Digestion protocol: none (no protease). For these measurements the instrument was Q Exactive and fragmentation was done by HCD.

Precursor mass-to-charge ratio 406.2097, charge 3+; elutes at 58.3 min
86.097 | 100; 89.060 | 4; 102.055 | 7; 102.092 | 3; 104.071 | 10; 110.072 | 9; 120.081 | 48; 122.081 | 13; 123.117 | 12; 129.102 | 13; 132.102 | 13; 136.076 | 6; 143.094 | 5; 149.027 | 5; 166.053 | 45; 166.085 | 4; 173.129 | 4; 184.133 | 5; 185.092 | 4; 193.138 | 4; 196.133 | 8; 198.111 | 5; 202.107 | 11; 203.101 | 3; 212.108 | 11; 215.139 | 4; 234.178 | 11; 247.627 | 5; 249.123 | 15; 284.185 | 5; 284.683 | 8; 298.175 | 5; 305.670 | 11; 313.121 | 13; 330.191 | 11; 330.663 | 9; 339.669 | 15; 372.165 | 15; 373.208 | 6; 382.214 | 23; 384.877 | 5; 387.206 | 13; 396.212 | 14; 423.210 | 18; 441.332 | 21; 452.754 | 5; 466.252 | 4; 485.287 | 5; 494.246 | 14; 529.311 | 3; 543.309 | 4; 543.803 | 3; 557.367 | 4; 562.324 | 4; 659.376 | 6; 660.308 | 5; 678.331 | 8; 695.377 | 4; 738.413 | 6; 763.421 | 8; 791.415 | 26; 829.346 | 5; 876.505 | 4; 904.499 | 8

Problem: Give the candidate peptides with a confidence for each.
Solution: REHAPSIIFM(+15.99)
Assignment confidence: 0.99

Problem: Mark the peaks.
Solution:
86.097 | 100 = imm. L/I; 89.060 | 4 = unassigned; 102.055 | 7 = imm. E; 102.092 | 3 = unassigned; 104.071 | 10 = unassigned; 110.072 | 9 = imm. H; 120.081 | 48 = imm. F; 122.081 | 13 = unassigned; 123.117 | 12 = unassigned; 129.102 | 13 = unassigned; 132.102 | 13 = unassigned; 136.076 | 6 = unassigned; 143.094 | 5 = unassigned; 149.027 | 5 = unassigned; 166.053 | 45 = y1; 166.085 | 4 = unassigned; 173.129 | 4 = unassigned; 184.133 | 5 = unassigned; 185.092 | 4 = int. PS; 193.138 | 4 = unassigned; 196.133 | 8 = unassigned; 198.111 | 5 = unassigned; 202.107 | 11 = unassigned; 203.101 | 3 = b3-H2O^2; 212.108 | 11 = b3^2; 215.139 | 4 = unassigned; 234.178 | 11 = unassigned; 247.627 | 5 = b4^2; 249.123 | 15 = y2-CH4SO; 284.185 | 5 = unassigned; 284.683 | 8 = unassigned; 298.175 | 5 = int. PSI; 305.670 | 11 = unassigned; 313.121 | 13 = y2; 330.191 | 11 = unassigned; 330.663 | 9 = b6-H2O^2; 339.669 | 15 = b6^2; 372.165 | 15 = unassigned; 373.208 | 6 = unassigned; 382.214 | 23 = unassigned; 384.877 | 5 = p-CH4SO^3; 387.206 | 13 = b7-H2O^2; 396.212 | 14 = b7^2; 423.210 | 18 = b3; 441.332 | 21 = unassigned; 452.754 | 5 = b8^2; 466.252 | 4 = a4; 485.287 | 5 = unassigned; 494.246 | 14 = b4; 529.311 | 3 = unassigned; 543.309 | 4 = unassigned; 543.803 | 3 = unassigned; 557.367 | 4 = unassigned; 562.324 | 4 = y5-CH4SO; 659.376 | 6 = y6-CH4SO; 660.308 | 5 = unassigned; 678.331 | 8 = b6; 695.377 | 4 = unassigned; 738.413 | 6 = unassigned; 763.421 | 8 = a7; 791.415 | 26 = b7; 829.346 | 5 = unassigned; 876.505 | 4 = a8; 904.499 | 8 = b8

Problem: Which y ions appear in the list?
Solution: y1 and y2.

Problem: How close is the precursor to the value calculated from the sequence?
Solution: theoretical_mz=406.2096; error=+0.2 ppm.

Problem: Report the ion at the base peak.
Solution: Ion: imm. L/I. m/z: 86.097. Corresponds to the immonium ion of leucine or isoleucine.